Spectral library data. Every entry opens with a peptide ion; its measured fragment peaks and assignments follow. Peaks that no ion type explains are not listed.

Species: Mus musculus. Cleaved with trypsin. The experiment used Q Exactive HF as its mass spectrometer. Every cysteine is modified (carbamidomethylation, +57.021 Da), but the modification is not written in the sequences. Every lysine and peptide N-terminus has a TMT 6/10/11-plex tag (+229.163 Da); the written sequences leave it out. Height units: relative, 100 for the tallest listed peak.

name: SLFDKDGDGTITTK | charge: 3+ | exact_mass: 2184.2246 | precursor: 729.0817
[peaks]
    (120.081 4) imm. F
    (230.170 100) tag ion
    (289.207 9) a1
    (317.202 27) b1
    (376.275 34) y1
    (402.291 9) a2
    (430.286 17) b2
    (473.292 4) internal-DK
    (477.323 22) y2
    (549.360 4) a3
    (577.353 8) b3
    (578.371 25) y3
    (582.836 27) b6^2
    (645.340 8) internal-DKDG
    (668.861 32) b8^2
    (691.455 8) y4
    (692.381 35) b4
    (697.371 7) b9^2
    (723.079 4) p-H2O^3
    (738.890 7) b10-H2O^2
    (747.432 9) y10^2
    (747.896 8) b10^2
    (804.437 4) b11^2
    (849.523 24) y6
    (1021.571 12) y8
    (1164.663 3) b6
    (1336.724 5) b8
$$$$
Confidence in the match: near certain, 99%